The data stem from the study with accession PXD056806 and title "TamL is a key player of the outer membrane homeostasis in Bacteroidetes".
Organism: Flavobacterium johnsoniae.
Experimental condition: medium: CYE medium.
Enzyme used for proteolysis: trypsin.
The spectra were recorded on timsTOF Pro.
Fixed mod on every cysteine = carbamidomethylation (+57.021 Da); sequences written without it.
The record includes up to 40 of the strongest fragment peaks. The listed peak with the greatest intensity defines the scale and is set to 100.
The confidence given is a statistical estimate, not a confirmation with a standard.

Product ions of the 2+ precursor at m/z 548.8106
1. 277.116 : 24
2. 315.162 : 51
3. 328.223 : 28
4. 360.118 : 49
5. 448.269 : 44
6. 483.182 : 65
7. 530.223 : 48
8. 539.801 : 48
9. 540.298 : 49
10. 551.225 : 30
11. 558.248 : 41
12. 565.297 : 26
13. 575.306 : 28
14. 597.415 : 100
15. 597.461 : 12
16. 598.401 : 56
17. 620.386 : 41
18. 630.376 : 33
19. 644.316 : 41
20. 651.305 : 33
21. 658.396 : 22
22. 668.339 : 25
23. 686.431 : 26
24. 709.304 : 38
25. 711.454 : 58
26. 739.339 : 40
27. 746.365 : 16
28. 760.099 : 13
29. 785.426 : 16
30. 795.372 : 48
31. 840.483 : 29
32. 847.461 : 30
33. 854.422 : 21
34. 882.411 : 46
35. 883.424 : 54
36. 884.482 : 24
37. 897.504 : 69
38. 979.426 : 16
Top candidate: QAGENPVLIR (prob. 90%)
PTMs: none
Calculated mass: 1095.6037 Da
Error: +2.7 ppm
Bond coverage: 4 of 9
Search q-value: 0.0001
Neutral mass: 1095.607 Da
Stretches of unproven order: Q1-A2, P6-R10
What each peak is:
1. 277.116 : 24 ?
2. 315.162 : 51 ?
3. 328.223 : 28 ?
4. 360.118 : 49 ?
5. 448.269 : 44 ?
6. 483.182 : 65 b5-NH3
7. 530.223 : 48 ?
8. 539.801 : 48 precursor-H2O²⁺
9. 540.298 : 49 precursor-NH3²⁺
10. 551.225 : 30 ?
11. 558.248 : 41 ?
12. 565.297 : 26 ?
13. 575.306 : 28 ?
14. 597.415 : 100 y5
15. 597.461 : 12 ?
16. 598.401 : 56 ?
17. 620.386 : 41 ?
18. 630.376 : 33 ?
19. 644.316 : 41 ?
20. 651.305 : 33 ?
21. 658.396 : 22 ?
22. 668.339 : 25 ?
23. 686.431 : 26 ?
24. 709.304 : 38 ?
25. 711.454 : 58 y6
26. 739.339 : 40 ?
27. 746.365 : 16 ?
28. 760.099 : 13 ?
29. 785.426 : 16 ?
30. 795.372 : 48 ?
31. 840.483 : 29 y7
32. 847.461 : 30 ?
33. 854.422 : 21 ?
34. 882.411 : 46 ?
35. 883.424 : 54 ?
36. 884.482 : 24 ?
37. 897.504 : 69 y8
38. 979.426 : 16 ?